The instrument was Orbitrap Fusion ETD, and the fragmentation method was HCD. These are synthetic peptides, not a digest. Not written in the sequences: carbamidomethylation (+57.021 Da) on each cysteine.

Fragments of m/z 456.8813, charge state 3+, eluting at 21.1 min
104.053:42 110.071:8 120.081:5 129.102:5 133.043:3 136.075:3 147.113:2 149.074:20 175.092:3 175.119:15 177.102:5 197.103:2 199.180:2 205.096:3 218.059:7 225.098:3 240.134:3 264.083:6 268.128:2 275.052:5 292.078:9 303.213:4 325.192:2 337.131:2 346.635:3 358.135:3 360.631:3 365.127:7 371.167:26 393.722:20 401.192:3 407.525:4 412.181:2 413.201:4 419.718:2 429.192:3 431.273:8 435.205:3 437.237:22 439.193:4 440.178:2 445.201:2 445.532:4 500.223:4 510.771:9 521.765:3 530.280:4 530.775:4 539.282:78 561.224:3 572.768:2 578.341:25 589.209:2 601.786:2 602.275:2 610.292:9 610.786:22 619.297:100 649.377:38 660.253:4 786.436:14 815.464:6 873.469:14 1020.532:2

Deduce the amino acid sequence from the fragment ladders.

The precursor is at m/z 456.8813, its charge is 3+, and its neutral mass is 1367.622 Da.

y-ion series, C-terminus onward, starting at 19.018 (water plus a proton):
y1 175.119: +156.101 = R
y2 303.213: +128.094 = K
y3 431.273: +128.060 = Q
y4 578.341: +147.068 = F
y5 649.377: +71.036 = A
y6 786.436: +137.059 = H
y7 873.469: +87.033 = S
y8 1020.532: +147.063 = F
Interval from the last y ion to the full peptide (MH+): 348.10 = a gap (residues unknown)

Together the steps give [348.10 Da]FSHAFQKR, with each open stretch written as its mass.

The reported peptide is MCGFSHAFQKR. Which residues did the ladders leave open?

348.10 = MC[+57.0215]G (calculated 348.093)
Calculated mass 1367.623 Da; observed 1367.622 Da.

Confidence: firm
Fragment assignments: y10^2 = 619.30; y9^2 = 539.28; M immonium = 104.05; y5 = 649.38; y4 = 578.34; y10-NH3^2 = 610.79; y7^2 = 437.24; y6^2 = 393.72; y1 = 175.12; y6 = 786.44; y7 = 873.47; y8^2 = 510.77; y10-H2O^2 = 610.29; b2 = 292.08; H immonium = 110.07; y3 = 431.27; int. CGF = 365.13; int. CG = 218.06; a2 = 264.08; int. GF-CO = 177.10; F immonium = 120.08; y9-NH3^2 = 530.78; y2 = 303.21; y9-H2O^2 = 530.28; y10^3 = 413.20; int. SH = 225.10; int. GFSH = 429.19; C(cam) immonium = 133.04; b6^2 = 360.63; int. GF = 205.10; y5^2 = 325.19; y8 = 1020.53; int. SH-CO = 197.10